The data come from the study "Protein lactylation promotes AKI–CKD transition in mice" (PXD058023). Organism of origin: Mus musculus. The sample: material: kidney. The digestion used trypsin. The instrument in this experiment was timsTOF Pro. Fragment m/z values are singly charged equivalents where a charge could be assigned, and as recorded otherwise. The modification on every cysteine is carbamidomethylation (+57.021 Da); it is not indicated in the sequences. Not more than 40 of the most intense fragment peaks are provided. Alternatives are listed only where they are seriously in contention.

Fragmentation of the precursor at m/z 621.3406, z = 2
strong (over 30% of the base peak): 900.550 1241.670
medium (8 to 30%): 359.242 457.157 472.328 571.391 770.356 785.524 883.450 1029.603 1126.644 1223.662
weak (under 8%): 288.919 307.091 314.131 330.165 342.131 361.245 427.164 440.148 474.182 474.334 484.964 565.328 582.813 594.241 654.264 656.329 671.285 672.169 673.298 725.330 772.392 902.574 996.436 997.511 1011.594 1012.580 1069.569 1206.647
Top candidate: DPEDK[hydroxyisobutyryl]VILAR (very likely)
Backbone bonds with an ion: 7 of 9; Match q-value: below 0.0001
Explained peaks:
mz,ion
314.131,a3
330.165,internal-DK[hydroxyisobutyryl]
342.131,b3
359.242,y3
457.157,b4
472.328,y4
571.391,y5
654.264,b5-NH3
671.285,b5
770.356,b6
785.524,y6
883.450,b7
900.550,y7
1011.594,y8-H2O
1012.580,y8-NH3
1029.603,y8
1126.644,y9
1241.670,precursor